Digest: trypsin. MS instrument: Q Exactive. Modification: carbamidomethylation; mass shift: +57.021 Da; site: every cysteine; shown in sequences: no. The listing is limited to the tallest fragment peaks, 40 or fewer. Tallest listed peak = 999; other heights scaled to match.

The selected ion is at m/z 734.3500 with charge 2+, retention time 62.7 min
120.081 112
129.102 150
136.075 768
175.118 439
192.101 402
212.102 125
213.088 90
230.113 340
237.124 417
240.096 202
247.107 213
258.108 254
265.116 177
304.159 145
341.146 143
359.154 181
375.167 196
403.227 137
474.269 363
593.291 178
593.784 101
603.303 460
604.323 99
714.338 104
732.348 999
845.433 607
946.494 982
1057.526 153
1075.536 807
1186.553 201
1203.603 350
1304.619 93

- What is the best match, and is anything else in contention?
  YTQETIEEAVER [99%]

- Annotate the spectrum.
  y1	175.118
y2	304.159
y3	403.227
y4	474.269
y5	603.303
y6	732.348
y7	845.433
y8	946.494
y9	1075.536
y10	1203.603
y11	1304.619
b2	265.116
y6-H2O	714.338
y9-H2O	1057.526
y10-NH3	1186.553
y10-H2O(2+)	593.291
y10-NH3(2+)	593.784
b2-H2O	247.107
b3-H2O	375.167
a2	237.124
internal TQ-H2O	212.102
internal TQ	230.113
internal QE-H2O	240.096
internal QE	258.108
internal TQE-H2O	341.146
internal TQE	359.154
imm(Y)	136.075